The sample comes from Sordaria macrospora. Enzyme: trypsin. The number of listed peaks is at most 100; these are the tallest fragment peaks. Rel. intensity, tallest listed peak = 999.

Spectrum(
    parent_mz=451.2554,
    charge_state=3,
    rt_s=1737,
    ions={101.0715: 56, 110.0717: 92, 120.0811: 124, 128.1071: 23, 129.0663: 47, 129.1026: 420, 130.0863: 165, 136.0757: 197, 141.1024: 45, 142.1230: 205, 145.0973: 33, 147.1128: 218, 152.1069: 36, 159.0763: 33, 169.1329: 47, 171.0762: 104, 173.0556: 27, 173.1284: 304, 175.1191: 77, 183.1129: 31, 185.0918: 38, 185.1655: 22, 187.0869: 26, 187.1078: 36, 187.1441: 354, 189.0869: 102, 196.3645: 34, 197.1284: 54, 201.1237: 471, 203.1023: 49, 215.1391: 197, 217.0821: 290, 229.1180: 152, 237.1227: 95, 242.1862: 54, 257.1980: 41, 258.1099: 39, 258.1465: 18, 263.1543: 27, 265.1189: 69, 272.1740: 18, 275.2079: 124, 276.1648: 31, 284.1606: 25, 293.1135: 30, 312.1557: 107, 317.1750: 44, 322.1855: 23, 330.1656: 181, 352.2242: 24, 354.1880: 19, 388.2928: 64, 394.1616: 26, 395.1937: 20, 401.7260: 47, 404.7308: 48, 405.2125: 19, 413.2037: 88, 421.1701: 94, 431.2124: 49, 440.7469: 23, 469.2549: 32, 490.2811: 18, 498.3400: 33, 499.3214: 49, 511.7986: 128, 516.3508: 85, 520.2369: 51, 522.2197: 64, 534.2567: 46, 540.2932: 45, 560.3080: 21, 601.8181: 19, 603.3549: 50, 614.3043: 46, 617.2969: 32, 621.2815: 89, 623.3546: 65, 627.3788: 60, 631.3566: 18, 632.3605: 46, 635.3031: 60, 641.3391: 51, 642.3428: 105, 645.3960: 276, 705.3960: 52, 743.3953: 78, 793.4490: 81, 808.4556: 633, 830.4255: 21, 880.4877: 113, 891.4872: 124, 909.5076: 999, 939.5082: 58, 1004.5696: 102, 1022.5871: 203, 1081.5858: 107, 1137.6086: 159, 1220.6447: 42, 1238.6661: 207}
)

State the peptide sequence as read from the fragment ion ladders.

The precursor is at m/z 451.2554, its charge is 3+, and its neutral mass is 1350.744 Da.

For the y series, read from the C-terminus and start from water plus a proton (19.018):
y1 147.1128: +128.0950 = K
y2 275.2079: +128.0951 = K
y3 388.2928: +113.0849 = L/I
y4 516.3508: +128.0580 = Q
y5 645.3960: +129.0452 = E
y6 808.4556: +163.0596 = Y
y7 909.5076: +101.0520 = T
y8 1022.5871: +113.0795 = L/I
y9 1137.6086: +115.0215 = D
y10 1238.6661: +101.0575 = T
The whole peptide (MH+) lies 113.09 above the last y ion, matching L/I

The b-ion series, read from the N-terminus, with a start of 1.007 (one proton):
b2 215.1391: +214.1318 = a gap that could be L/I + T
b3 330.1656: +115.0265 = D

Match = ITDLTYEQLKK, mass (calc.) = 1350.739 Da. Note that the steps do not separate L from I.

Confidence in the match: 99%
Interpreted peaks:
immonium Q 101.0715
y1-H2O 129.1026
y1-NH3 130.0863
immonium Y 136.0757
y1 147.1128
a2 187.1441
int(TD-CO) 189.0869
b2-H2O 197.1284
int(DL-CO) 201.1237
b2 215.1391
int(TD) 217.0821
int(DL) 229.1180
int(TY-CO) 237.1227
int(LK) 242.1862
y2-H2O 257.1980
int(EQ) 258.1099
int(TY) 265.1189
y2 275.2079
int(YE) 293.1135
b3-H2O 312.1557
b3 330.1656
y3 388.2928
int(TYE) 394.1616
y6++ 404.7308
int(YEQ) 421.1701
int(TDLT) 431.2124
y4-H2O 498.3400
y4-NH3 499.3214
y8++ 511.7986
y4 516.3508
int(TYEQ) 522.2197
int(YEQL) 534.2567
y9-H2O++ 560.3080
y5-H2O 627.3788
y5 645.3960
y6 808.4556
y7-H2O 891.4872
y7 909.5076
y8-H2O 1004.5696
y8 1022.5871
y9 1137.6086
y10-H2O 1220.6447
y10 1238.6661